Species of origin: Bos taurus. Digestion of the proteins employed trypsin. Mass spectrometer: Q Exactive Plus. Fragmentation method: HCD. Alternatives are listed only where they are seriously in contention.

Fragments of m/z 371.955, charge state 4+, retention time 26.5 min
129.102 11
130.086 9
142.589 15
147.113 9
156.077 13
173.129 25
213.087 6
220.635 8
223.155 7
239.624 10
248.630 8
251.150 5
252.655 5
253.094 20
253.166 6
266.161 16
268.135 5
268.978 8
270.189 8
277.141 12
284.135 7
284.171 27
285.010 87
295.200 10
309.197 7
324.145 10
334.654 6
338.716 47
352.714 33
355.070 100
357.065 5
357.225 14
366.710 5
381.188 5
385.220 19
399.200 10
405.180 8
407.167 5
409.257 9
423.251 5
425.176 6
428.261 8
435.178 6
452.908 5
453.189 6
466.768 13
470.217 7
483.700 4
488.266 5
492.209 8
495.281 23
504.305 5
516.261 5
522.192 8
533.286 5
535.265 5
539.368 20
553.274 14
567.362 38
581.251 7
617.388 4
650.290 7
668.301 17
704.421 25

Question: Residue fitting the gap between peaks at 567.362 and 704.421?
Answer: Subtraction gives 137.059, which matches the residue mass of histidine (H) (137.059).

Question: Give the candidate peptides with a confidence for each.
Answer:
* SLRPLHIDGPDHK	99%

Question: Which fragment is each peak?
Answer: 567.362 -> b5+ | 352.714 -> b6++ | 284.171 -> y2+ | 704.421 -> b6+ | 173.129 -> a2+ | 495.281 -> b9++ | 539.368 -> a5+ | 668.301 -> y6+ | 266.161 -> y2-H2O+ | 142.589 -> y2++ | 357.225 -> b3+ | 553.274 -> y5+ | 466.768 -> b8++ | 277.141 -> y5++ | 129.102 -> y1-H2O+ | 399.200 -> y3+ | 239.624 -> y4-H2O++ | 147.113 -> y1+ | 409.257 -> b7++ | 130.086 -> y1-NH3+ | 248.630 -> y4++ | 650.290 -> y6-H2O+ | 334.654 -> y6++ | 381.188 -> y3-H2O+ | 268.135 -> y5-H2O++ | 407.167 -> int. GPDH | 504.305 -> int. RPLH | 535.265 -> y5-H2O+

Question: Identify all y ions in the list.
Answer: y1, y2, y3, y4, y5 and y6.